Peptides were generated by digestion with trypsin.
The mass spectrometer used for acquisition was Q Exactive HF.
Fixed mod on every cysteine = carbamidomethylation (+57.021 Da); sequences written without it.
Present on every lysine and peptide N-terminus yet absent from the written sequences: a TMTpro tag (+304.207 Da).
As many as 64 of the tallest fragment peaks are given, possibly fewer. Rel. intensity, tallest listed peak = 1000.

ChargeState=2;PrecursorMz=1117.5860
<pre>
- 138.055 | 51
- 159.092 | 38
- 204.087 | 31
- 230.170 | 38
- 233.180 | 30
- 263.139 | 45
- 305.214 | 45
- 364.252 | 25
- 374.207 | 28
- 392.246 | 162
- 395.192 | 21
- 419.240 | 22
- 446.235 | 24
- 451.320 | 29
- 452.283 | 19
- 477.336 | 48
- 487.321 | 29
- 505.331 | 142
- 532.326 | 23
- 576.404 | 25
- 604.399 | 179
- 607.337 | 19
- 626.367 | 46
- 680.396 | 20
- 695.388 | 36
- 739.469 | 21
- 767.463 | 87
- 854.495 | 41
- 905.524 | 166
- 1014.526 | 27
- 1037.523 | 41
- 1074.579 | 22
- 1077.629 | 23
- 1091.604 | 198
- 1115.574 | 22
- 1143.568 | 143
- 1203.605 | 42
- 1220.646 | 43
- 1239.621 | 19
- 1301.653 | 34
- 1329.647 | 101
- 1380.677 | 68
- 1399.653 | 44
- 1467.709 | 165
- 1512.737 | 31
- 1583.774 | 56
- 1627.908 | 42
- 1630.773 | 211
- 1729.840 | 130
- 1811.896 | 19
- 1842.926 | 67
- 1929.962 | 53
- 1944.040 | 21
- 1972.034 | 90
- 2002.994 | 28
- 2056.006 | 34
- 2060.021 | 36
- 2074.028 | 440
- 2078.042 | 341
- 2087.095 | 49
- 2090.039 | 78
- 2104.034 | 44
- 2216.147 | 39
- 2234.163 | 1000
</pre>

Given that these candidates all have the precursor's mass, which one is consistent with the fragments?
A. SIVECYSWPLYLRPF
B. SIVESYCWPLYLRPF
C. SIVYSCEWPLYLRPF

SIVYSCEWPLYLRPF, candidate C. Match counts for b and y ions: 15 for A, 15 for B and 21 for C.

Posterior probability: 99%
Assignments:
| m/z | ion |
|---|---|
| 159.09 | immonium W |
| 263.14 | y2 |
| 305.21 | cleaved tag |
| 364.25 | a1 |
| 374.21 | int PLY |
| 392.25 | b1 |
| 419.24 | y3 |
| 477.34 | a2 |
| 487.32 | b2-H2O |
| 505.33 | b2 |
| 532.33 | y4 |
| 576.40 | a3 |
| 604.40 | b3 |
| 695.39 | y5 |
| 739.47 | a4 |
| 767.46 | b4 |
| 854.50 | b5 |
| 905.52 | y7 |
| 1014.53 | b6 |
| 1074.58 | y8-NH3 |
| 1091.60 | y8 |
| 1115.57 | a7 |
| 1143.57 | b7 |
| 1220.65 | y9 |
| 1301.65 | a8 |
| 1329.65 | b8 |
| 1380.68 | y10 |
| 1467.71 | y11 |
| 1630.77 | y12 |
| 1729.84 | y13 |
| 1842.93 | y14 |
| 1944.04 | a13 |
| 1972.03 | b13 |
| 2234.16 | prec |